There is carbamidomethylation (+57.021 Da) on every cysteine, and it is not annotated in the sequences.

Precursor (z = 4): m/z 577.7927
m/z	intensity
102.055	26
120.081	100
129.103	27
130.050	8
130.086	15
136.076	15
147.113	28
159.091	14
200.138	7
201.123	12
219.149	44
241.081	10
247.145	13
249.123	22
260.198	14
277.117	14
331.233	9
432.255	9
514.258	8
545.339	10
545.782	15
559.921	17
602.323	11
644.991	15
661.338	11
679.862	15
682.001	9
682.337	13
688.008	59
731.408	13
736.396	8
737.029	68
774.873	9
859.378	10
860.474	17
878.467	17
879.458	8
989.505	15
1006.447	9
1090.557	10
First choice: VFEIRN(deam)TEDLTEEWLREK, high
PTMs: deamidation on N6
Elemental formula: C102H158N26O35
Error: +1.5 ppm
Explained intensity: 74%
Backbone bonds with an ion: 12 of 17
Species: Homo sapiens
Neutral mass: 2307.142 Da
Order not fixed by the main ion series: I4-N6, T7-D9, R16-E17
Assignments: {"imm E": 102.055, "imm F": 120.081, "y(1)-H2O": 129.103, "y(1)-NH3": 130.086, "y(1)": 147.113, "imm W": 159.091, "a(2)": 219.149, "b(2)": 247.145, "int FE-CO": 249.123, "int FE": 277.117, "y(3)": 432.255, "int EIRN(deam)": 514.258, "y(4)": 545.339, "y(8) 2+": 545.782, "y(9) 2+": 602.323, "y(15) 3+": 644.991, "y(16) 3+": 688.008, "y(5)": 731.408, "y(17) 3+": 737.029, "y(12) 2+": 774.873, "y(6)": 860.474, "y(7)": 989.505, "y(8)": 1090.557}

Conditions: The analysed material came from Homo sapiens. The sample: material: colorectal tissue, microdissected cells (FFPE); clinical group: adenoma. Digestion was done with trypsin. Precursor fragmentation: HCD.